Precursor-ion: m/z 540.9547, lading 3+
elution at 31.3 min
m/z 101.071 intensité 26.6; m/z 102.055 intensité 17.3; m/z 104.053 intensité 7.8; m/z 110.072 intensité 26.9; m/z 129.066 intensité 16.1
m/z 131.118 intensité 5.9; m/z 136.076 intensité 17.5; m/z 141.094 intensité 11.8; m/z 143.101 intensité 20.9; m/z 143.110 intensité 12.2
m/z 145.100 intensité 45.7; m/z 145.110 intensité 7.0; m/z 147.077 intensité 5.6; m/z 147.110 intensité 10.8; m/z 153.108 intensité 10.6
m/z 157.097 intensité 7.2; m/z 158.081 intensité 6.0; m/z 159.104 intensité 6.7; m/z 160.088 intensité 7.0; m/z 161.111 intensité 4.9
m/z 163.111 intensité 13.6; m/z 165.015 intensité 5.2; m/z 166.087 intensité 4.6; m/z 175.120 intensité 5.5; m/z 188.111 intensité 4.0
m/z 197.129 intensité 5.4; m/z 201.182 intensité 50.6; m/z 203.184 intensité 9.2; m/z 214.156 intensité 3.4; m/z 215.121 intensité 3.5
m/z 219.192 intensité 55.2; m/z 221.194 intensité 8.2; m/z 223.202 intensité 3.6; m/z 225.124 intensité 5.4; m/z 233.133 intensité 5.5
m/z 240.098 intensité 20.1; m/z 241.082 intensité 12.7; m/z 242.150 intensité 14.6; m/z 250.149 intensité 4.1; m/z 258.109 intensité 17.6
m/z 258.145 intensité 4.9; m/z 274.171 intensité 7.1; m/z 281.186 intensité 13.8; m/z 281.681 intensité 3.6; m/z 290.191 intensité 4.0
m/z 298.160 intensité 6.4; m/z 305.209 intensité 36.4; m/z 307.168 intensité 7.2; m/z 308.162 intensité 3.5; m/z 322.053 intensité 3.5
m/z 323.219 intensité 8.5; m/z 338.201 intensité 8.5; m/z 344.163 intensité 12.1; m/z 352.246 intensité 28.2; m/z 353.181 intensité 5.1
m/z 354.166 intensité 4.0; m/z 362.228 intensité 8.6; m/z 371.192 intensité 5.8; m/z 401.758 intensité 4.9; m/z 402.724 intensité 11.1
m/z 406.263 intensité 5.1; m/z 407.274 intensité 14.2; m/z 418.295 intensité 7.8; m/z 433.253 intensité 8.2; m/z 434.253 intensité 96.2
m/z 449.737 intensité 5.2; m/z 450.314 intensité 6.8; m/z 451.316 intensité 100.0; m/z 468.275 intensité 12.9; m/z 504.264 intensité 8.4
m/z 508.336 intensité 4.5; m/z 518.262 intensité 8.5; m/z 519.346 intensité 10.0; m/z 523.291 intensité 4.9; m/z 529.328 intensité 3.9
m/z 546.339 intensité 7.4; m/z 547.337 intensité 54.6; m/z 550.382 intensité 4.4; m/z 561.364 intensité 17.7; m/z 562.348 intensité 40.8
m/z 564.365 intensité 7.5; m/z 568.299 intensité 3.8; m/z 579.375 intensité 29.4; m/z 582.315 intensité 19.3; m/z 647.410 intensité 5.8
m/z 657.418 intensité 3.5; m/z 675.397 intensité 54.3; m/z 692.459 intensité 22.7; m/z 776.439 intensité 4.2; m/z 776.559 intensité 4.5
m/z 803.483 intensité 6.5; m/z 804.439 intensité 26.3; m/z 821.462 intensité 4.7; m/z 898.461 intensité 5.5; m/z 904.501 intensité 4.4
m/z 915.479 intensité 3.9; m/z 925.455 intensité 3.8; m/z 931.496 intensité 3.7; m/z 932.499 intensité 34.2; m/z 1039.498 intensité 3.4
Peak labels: 175.120 -> y1+ +R; 434.253 -> b1+ +[iTRAQ8plex]-Q[Deamidated]; 547.337 -> b2+ +L; 675.397 -> b3+ +Q; 804.439 -> b4+ +Q[Deamidated]; 932.499 -> b5+ +Q; 529.328 -> b2-H2O+; 915.479 -> b5-NH3+; 406.263 -> a1+; 519.346 -> a2+; 647.410 -> a3+; 776.439 -> a4+; 904.501 -> a5+; 371.192 -> internal LQQ[Deamidated]; 101.071 -> imm(Q); 102.055 -> imm(E)
Best candidate: [iTRAQ8plex]-Q[Deamidated]LQQ[Deamidated]QLGQSER
Match confidence: firm, 98%
PTMs: an iTRAQ 8-plex tag on the N-terminus, deamidation on Q1 and deamidation on Q4 | Share of listed intensity explained: 26% | Bond coverage: 6 of 10 | Precursor neutral mass: 1619.842 Da

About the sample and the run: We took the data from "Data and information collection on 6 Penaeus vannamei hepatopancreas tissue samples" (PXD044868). Species of origin: Penaeus vannamei. Proteins were subjected to digestion with trypsin. Mass spectrometer used: Q Exactive HF.